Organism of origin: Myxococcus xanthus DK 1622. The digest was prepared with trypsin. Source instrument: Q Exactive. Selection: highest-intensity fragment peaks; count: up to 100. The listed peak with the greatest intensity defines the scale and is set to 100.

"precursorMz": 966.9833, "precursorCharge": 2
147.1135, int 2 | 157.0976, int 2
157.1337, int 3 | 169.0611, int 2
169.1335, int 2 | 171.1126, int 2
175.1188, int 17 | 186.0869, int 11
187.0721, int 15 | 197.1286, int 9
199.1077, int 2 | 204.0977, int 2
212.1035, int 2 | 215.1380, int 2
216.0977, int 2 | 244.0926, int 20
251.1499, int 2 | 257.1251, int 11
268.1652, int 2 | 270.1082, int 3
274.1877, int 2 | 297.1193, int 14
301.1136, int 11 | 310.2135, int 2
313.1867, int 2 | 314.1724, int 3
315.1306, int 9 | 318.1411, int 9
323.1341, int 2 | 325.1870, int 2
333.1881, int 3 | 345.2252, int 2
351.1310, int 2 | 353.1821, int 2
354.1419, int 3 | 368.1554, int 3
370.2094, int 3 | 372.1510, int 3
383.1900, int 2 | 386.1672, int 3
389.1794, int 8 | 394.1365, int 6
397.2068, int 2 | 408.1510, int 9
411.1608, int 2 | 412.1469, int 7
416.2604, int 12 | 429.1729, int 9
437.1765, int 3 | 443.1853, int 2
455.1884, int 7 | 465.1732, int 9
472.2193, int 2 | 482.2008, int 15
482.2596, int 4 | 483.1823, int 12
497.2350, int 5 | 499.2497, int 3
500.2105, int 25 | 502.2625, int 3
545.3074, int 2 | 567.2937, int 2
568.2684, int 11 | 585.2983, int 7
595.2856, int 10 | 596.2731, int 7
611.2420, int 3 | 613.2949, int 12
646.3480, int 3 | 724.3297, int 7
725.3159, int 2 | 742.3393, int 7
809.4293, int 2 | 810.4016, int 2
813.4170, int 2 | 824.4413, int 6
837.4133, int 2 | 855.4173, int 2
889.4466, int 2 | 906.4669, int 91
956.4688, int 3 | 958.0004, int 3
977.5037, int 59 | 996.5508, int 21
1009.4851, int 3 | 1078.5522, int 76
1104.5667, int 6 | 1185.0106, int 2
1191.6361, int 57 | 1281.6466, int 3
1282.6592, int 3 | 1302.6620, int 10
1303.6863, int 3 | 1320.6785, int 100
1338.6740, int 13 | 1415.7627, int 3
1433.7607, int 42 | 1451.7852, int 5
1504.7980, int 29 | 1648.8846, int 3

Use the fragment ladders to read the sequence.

With m/z 966.9833 and charge 2+, the precursor has a neutral mass of 1931.952 Da.

Starting from water plus a proton (19.018), the y series reads from the C-terminus:
y1 175.1188: +156.1010 = R
y2 274.1877: +99.0689 = V
y3 345.2252: +71.0375 = A
y4 416.2604: +71.0352 = A
y5 545.3074: +129.0470 = E
y6 646.3480: +101.0406 = T
y8 906.4669: +260.1189 = a gap, perhaps L/I + M(+15.99), or P + Y
y9 977.5037: +71.0368 = A
y10 1078.5522: +101.0485 = T
y11 1191.6361: +113.0839 = L/I
y12 1320.6785: +129.0424 = E
y13 1433.7607: +113.0822 = L/I
y14 1504.7980: +71.0373 = A
The last y ion falls 428.16 short of MH+, which corresponds to a gap that this step does not resolve

b ladder, starting at 1.007 for a proton, read from the N-terminus:
b ion 244.0926: +243.0853 = a gap, perhaps D + Q, or E + N, or G + W
b ion 301.1136: +57.0210 = G
b ion 429.1729: +128.0593 = Q
b ion 500.2105: +71.0376 = A
b ion 613.2949: +113.0844 = L/I
b ion 742.3393: +129.0444 = E
b ion 855.4173: +113.0780 = L/I
b ion 956.4688: +101.0515 = T

What the steps support is [243.0853 Da]GQALELTA[260.1189 Da]TEAAVR; they leave the rest open. Leu and Ile weigh the same, so both are written L.

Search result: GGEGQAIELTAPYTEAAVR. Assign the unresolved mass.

- GGE: calculated 243.086, observed 243.0853
- PY: calculated 260.116, observed 260.1189
Peptide mass: 1931.959 Da (calculated).

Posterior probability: 0.99
Fragment ions:
1320.6785,y12
906.4669,y8
1078.5522,y10
977.5037,y9
1191.6361,y11
1433.7607,y13
1504.7980,y14
500.2105,b6
244.0926,b3
175.1188,y1
482.2008,b6-H2O
187.0721,internal-GE
297.1193,internal-EGQ-H2O
613.2949,b7
483.1823,b6-NH3
416.2604,y4
301.1136,b4
186.0869,internal-GQ
257.1251,internal-GQA
595.2856,b7-H2O
1302.6620,y12-H2O
315.1306,internal-EGQ
429.1729,b5
197.1286,internal-LT-H2O
724.3297,b8-H2O
585.2983,a7
412.1469,b5-NH3
742.3393,b8
596.2731,b7-NH3
314.1724,internal-AIE
372.1510,internal-GEGQ
1009.4851,b11-H2O
646.3480,y6
1415.7627,y13-H2O
386.1672,internal-EGQA
370.2094,internal-GQAI
956.4688,b10
171.1126,internal-AV
725.3159,b8-NH3
345.2252,y3
313.1867,internal-QAI
169.0611,internal-GE-H2O
837.4133,b9-H2O
545.3074,y5
855.4173,b9
411.1608,b5-H2O
889.4466,y8-NH3
274.1877,y2
216.0977,a3
215.1380,internal-LT
Looks chimeric with: SPTPVLGGNNPPENLIGTR (2+), giving y3 333.1881, b4 383.1900, b5 482.2596, y9 996.5508, y12 1281.6466, y13 1338.6740